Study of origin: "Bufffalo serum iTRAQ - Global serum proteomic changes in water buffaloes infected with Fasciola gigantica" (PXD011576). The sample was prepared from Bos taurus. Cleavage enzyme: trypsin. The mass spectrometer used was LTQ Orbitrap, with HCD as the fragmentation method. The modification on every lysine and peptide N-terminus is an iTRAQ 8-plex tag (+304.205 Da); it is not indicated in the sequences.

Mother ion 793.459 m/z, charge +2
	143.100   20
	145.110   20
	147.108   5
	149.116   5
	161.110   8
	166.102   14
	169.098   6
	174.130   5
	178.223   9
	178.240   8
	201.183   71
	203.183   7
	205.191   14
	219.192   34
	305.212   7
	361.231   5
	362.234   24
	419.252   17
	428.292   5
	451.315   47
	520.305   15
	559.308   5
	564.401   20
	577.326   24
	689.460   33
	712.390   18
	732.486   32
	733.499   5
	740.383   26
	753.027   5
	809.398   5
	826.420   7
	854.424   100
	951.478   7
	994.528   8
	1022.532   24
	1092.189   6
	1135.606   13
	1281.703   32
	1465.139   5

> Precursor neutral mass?
From (m/z − 1.00728) × 2 we get 1584.903 Da.

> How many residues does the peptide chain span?
Residues: 9.

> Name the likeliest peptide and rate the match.
NTGYNPALK (99%)

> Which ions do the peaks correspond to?
451.315 y1, 564.401 y2, 732.486 y4, 419.252 b1, 520.305 b2, 577.326 b3, 740.383 b4, 854.424 b5, 951.478 b6, 1135.606 b8, 559.308 b3-18, 712.390 a4, 169.098 PA internal, 305.212 whole tag

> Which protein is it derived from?
Ig heavy chain variable region (A0A6B9SDZ9), residues 56 to 64.